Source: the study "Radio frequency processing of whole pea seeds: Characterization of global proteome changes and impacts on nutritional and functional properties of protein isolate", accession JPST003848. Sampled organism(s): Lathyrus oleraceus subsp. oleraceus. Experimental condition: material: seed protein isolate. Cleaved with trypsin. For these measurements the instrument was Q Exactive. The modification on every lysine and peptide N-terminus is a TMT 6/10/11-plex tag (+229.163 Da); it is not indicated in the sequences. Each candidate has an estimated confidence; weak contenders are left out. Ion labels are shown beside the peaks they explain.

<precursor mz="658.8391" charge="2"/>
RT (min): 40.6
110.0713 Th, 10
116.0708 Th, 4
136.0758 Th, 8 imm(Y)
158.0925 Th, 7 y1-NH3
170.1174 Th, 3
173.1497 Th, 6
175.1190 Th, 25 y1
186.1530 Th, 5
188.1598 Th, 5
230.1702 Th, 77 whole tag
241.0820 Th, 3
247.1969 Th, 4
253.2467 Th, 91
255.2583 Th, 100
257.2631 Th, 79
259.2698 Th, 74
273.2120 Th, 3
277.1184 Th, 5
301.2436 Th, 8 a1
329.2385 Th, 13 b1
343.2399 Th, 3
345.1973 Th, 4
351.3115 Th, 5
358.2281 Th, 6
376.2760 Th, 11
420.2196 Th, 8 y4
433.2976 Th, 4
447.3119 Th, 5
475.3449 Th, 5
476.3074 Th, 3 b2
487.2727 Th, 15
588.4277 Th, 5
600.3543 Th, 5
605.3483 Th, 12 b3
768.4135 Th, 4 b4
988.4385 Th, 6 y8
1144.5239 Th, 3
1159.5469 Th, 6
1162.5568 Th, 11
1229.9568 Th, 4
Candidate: VFEYEGSTR 90%
Monoisotopic mass: 1315.6611 Da | Cleavages seen: 6 of 8 | Protein's organism: Pisum sativum | Order taken from the database: G6-T8